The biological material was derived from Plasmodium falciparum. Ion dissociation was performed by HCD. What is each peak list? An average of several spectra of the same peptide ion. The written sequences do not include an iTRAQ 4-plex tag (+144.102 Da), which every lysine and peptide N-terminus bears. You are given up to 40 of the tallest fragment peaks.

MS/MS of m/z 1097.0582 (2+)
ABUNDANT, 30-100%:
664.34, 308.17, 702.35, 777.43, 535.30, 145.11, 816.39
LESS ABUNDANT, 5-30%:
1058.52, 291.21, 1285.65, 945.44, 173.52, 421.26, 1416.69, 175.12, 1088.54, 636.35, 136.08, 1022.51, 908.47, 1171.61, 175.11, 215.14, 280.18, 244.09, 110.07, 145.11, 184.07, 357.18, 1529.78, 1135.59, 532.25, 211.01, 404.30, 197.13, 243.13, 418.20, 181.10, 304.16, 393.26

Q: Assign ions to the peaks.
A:
175.12: y1
304.16: y2
418.20: y3
532.25: y4
702.35: y6
816.39: y7
945.44: y8
1058.52: y9
1171.61: y10
1285.65: y11
1416.69: y12
1529.78: y13
308.17: b1
421.26: b2
535.30: b3
664.34: b4
777.43: b5
908.47: b6
1022.51: b7
1135.59: b8
280.18: a1
393.26: a2
636.35: a4
1088.54: precursor-NH3++
215.14: internal-EL-CO
243.13: internal-EL
244.09: internal-NE
357.18: internal-INE
136.08: Imm-Y
145.11: cleaved tag

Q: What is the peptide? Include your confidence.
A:
1. YINELMNLLENGLNNER [99%]

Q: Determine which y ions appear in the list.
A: y1, y2, y3, y4, y6, y7, y8, y9, y10, y11, y12 and y13.